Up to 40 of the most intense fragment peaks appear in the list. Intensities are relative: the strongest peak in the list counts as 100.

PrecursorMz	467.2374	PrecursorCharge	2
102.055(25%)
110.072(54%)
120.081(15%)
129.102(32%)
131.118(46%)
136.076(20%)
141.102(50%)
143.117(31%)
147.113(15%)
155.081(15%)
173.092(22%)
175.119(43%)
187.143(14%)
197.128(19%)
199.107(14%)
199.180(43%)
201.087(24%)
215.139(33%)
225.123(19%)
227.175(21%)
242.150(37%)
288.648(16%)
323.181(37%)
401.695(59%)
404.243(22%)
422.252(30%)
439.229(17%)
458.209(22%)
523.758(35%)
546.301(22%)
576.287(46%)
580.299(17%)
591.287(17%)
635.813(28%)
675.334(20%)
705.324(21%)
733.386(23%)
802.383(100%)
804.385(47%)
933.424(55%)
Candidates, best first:
#1 AEALESWK - fairly high, 85%
Chemical formula: C42H64N10O14 | Mass error: -0.1 ppm | Bond coverage: 2 of 7 | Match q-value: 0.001 | Protein: Adhesion G protein-coupled receptor L2 (Adgrl2, Q8JZZ7) | Location: 623-630 | Order taken from the database: A1-E2, A3-W7
Assignments:
147.113	y1
733.386	y6
201.087	b2
129.102	y1-H2O
173.092	a2
102.055	E immonium

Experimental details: Sample origin: Mus musculus. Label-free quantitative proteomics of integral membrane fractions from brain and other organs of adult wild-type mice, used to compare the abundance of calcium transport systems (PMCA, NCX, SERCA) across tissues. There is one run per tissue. Conditions of this sample: genotype: wild type; material: forebrain; extract: integral membrane fraction (carbonate-extracted); time: adult. The peptides come from proteins digested with trypsin.